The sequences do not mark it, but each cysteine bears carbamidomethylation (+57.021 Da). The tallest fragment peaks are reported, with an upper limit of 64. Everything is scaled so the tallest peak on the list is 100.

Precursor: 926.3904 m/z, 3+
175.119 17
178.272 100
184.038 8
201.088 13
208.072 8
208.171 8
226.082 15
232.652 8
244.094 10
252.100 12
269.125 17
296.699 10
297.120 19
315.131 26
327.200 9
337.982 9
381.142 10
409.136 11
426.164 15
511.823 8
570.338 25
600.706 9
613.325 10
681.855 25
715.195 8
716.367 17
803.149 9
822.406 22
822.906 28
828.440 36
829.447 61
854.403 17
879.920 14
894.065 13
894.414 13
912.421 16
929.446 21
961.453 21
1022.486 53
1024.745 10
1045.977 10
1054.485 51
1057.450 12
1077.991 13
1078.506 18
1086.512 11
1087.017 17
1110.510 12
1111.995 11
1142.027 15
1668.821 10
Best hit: none found
Precursor neutral mass: 2776.149 Da

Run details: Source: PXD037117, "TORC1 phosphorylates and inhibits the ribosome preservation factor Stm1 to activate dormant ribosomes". Species listed for the study: Saccharomyces cerevisiae and Homo sapiens. Analysis was carried out on Orbitrap Fusion Lumos.